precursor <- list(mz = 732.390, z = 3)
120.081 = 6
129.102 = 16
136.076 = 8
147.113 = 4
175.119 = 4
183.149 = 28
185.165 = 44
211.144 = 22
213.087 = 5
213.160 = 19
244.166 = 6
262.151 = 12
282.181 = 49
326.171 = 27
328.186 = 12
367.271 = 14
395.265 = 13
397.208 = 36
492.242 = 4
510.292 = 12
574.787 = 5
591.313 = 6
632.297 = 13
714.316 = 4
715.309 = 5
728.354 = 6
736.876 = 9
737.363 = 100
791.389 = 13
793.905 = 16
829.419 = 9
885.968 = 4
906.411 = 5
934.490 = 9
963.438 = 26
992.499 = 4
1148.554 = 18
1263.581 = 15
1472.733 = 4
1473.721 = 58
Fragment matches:
175.119 y1 +R
262.151 y2 +S
492.242 y4 +TE
591.313 y5 +V
791.389 y7 +AQ[+0.9840]
906.411 y8 +D
963.438 y9 +G
1148.554 y11 +GK
574.787 y11^2
1263.581 y12 +D
632.297 y12^2
1473.721 y14 +PI
737.363 y14^2
793.905 y15^2 +I
829.419 y16^2 +A
885.968 y17^2 +L
934.490 y18^2 +P
213.160 b2 +VL
328.186 b3 +D
728.354 y14-H2O^2
185.165 a2
183.149 PL-CO internal
211.144 PL internal
213.087 DP internal
282.181 PLA internal
326.171 LDP internal
395.265 PLAI internal
397.208 DPLA internal
Proposed sequence: VLDPLAIPIDGKGDAQ[+0.9840]VTESR
Chance of being right: 0.98
Modified residues: deamidation on Q16
Intensity explained: 86%
Bond coverage: 15 of 20
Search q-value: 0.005
From protein: ATP synthase subunit alpha (atpA, A0A6B7IHV9)
Observed mass: 2194.148 Da
Residues the ladder does not order: V1-L2, P8-I9, G11-K12, A15-Q16, T18-E19

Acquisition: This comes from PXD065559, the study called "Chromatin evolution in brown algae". Digestion: trypsin. The fragments were produced by HCD.